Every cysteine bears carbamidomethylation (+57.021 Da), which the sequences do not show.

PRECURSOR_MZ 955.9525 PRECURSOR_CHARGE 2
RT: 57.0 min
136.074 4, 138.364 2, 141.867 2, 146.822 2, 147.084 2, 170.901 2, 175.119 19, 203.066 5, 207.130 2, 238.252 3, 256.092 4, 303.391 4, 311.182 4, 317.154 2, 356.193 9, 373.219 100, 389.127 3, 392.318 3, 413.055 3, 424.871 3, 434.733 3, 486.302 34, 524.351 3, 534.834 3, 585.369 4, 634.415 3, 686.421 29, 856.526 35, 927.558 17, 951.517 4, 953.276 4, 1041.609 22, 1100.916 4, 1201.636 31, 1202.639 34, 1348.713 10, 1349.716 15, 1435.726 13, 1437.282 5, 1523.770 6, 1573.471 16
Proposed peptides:
1. SDEGSSFCNAGLTVIPTR (good, 90%)
Elemental formula: C79H127N23O30S
Theoretical neutral mass: 1909.8840 Da
Precursor error: +3.4 ppm
Share of listed intensity explained: 81%
Bonds covered: 13 of 17
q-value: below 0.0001
Peaks accounted for:
- y1, 175.12
- y3, 373.22
- y4, 486.30
- y5, 585.37
- y6, 686.42
- y8, 856.53
- y9, 927.56
- y10, 1041.61
- y11, 1201.64
- y12, 1348.71
- y13, 1435.73
- b2, 203.07
- b4, 389.13
- y3-NH3, 356.19
- y11 iso1, 1202.64
- y12 iso1, 1349.72

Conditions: Source organism: Schistosoma mansoni. Sample details: material: esophageal fragment of adult worm; time: adult, 45 days after mouse infection. enzyme=trypsin. MS instrument: Q Exactive HF.